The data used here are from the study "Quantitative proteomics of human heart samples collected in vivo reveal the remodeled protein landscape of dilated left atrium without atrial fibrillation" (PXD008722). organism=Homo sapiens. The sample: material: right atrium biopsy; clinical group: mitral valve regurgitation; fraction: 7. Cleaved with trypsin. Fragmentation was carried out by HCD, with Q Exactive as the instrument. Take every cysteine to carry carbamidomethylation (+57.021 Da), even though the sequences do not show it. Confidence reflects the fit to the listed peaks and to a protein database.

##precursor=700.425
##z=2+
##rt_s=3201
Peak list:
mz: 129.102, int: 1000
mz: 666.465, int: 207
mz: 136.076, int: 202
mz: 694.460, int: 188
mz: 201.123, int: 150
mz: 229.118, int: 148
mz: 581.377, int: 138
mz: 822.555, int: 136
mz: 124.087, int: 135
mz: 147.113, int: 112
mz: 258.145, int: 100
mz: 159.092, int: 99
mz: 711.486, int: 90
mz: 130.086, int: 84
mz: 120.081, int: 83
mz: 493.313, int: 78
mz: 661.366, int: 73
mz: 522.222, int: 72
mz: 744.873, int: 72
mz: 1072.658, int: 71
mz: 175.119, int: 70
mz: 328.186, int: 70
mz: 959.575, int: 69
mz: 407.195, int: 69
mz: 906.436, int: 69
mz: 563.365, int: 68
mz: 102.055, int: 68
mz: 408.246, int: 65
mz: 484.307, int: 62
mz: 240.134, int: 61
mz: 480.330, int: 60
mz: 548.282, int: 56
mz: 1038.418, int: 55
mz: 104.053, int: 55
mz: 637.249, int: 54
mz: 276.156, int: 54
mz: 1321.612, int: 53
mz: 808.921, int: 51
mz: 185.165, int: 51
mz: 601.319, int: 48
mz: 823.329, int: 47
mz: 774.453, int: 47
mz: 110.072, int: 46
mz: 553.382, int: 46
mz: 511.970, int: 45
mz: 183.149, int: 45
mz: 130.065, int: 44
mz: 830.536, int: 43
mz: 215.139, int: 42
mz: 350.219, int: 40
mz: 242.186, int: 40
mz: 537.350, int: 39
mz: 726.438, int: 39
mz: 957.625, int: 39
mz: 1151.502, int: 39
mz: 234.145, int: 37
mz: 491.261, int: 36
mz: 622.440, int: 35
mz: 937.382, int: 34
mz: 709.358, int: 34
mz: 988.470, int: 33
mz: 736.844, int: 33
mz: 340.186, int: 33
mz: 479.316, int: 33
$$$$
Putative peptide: DIVLEEIKLISK (90%)
Matched intensity: 34%
Bond coverage: 6 of 11
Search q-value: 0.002
Source protein: Molybdenum cofactor biosynthesis protein 1 (MOCS1, Q9NZB8)
Location: 614-625
Observed mass: 1398.835 Da
Order taken from the database: D1-I2, E6-I10
Labelled peaks:
147.113,y1
234.145,y2
830.536,y7
959.575,y8
1072.658,y9
229.118,b2
328.186,b3
129.102,y1-18
130.086,y1-17
201.123,a2
102.055,immonium E